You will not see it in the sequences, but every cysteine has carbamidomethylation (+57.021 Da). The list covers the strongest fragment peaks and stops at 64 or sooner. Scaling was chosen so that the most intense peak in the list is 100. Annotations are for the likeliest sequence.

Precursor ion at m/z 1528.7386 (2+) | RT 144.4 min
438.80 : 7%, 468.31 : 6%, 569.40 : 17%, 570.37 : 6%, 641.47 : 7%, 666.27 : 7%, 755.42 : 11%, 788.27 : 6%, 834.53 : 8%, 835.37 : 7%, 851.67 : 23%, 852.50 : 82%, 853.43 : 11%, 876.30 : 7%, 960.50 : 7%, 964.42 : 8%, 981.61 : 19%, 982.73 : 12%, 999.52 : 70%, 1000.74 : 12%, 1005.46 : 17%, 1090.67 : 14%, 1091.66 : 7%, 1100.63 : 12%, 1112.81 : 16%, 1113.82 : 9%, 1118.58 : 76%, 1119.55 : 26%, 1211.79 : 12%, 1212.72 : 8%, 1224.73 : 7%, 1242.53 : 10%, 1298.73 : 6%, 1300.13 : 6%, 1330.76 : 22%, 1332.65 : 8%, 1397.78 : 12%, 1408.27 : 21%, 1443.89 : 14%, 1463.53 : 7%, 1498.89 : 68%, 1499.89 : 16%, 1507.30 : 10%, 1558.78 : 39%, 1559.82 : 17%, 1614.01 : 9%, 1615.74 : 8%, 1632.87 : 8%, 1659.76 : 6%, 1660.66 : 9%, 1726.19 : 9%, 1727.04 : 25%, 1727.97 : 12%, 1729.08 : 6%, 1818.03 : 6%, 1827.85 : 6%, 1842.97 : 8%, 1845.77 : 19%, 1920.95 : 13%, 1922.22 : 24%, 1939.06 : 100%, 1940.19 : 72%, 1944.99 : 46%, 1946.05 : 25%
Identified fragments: y5 at 468.31, y6 +T at 569.40, y7 +W at 755.42, y8 +P at 852.50, y9 +F at 999.52, y10 +I at 1112.81, y11 +V at 1211.79, y12 +W at 1397.78, y13 +T at 1498.89, y14 +D at 1614.01, y15 +L at 1727.04, y17 +PD at 1939.06, y21 2+ at 1242.53, b9 at 1118.58, b12 +PDL at 1443.89, b13 +D at 1558.78, b14 +T at 1659.76, b15 +W at 1845.77, b16 +V at 1944.99, y8-H2O at 834.53, b9-H2O at 1100.63, b15-H2O at 1827.85, a9 at 1090.67, a15 at 1818.03, b8 or y9-H2O at 981.61, b11 or b22 2+ at 1330.76, y6 isotope at 570.37, y8 isotope at 853.43, y10 isotope at 1113.82, b9 isotope at 1119.55, y11 isotope at 1212.72, y13 isotope at 1499.89, b13 isotope at 1559.82, y15 isotope at 1727.97, y17 isotope at 1940.19, b16 isotope at 1946.05
Peptide matches:
1. IEESDMYLHPDLDTWVIFPWTAGQGK[+8.0142] [99%]
Calculated mass: 3055.4517 Da
Share of listed intensity explained: 77%
Bond coverage: 13 of 25
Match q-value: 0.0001
Order not fixed by the main ion series: I1-D5, M6-H9, P10-D11, A22-K26

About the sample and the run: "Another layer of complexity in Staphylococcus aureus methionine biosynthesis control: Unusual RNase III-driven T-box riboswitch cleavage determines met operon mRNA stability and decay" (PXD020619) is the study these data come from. The sample was sourced from Staphylococcus aureus subsp. aureus str. Newman. Cleavage enzyme: trypsin. Peptide fragmentation: CID. Expect fragment mass errors of up to 0.5 m/z.